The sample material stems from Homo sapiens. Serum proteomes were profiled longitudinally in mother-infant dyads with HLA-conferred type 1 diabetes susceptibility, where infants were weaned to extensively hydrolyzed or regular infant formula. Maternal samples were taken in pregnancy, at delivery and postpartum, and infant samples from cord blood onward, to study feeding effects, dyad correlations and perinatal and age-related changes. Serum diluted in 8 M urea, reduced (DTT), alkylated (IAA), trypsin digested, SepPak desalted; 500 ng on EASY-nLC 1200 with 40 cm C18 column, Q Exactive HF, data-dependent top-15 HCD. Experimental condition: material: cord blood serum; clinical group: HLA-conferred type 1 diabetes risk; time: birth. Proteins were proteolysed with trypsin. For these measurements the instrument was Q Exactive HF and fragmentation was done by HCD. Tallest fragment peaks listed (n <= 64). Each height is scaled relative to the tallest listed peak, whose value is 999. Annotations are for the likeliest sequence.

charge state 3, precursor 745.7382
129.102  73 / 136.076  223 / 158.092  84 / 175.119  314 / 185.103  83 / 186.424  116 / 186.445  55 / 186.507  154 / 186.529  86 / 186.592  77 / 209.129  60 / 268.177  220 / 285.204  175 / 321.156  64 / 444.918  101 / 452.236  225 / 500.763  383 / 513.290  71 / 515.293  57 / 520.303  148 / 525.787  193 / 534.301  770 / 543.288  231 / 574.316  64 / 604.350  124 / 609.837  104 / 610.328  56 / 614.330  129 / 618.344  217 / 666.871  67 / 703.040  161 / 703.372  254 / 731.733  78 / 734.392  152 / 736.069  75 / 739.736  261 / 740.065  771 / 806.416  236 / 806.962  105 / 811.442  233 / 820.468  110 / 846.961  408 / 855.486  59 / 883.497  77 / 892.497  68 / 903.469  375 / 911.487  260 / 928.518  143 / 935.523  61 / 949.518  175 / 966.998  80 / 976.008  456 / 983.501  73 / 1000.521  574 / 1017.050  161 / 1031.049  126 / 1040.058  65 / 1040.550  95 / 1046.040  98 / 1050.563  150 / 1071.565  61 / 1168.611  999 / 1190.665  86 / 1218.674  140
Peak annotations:
mz,ion
136.076,imm Y
158.092,y1-NH3
175.119,y1
268.177,b2-NH3
285.204,b2
321.156,y2-NH3
452.236,y9^2
500.763,y10^2
515.293,a4
525.787,b9-NH3^2
534.301,b9^2
543.288,b4
574.316,b10-NH3^2
609.837,b11-NH3^2
614.330,b5
618.344,b11^2
666.871,b12^2
703.040,y20^3
703.372,y20^3 13C
739.736,p-H2O^3
740.065,p-NH3^3
806.416,y8
811.442,y16^2
820.468,b15^2
846.961,y17^2
883.497,b17-H2O^2
892.497,b17^2
903.469,y9
911.487,b8
949.518,b19^2
966.998,y19-H2O^2
976.008,y19^2
983.501,y10-NH3
1000.521,y10
1031.049,b20^2
1050.563,b9-NH3
1071.565,y11
1168.611,y12
1218.674,b11-NH3
Sequence: KREEAPSLRPAPPPISGGGYR (0.99)
Modified residues: none
Formula: C98H159N31O29
Mass error: +0.3 ppm
Protein: Fibrinogen beta chain (FGB, P02675)
Neutral mass: 2234.193 Da
Order not shown by the fragments: P6-L8, P14-I15, S16-G17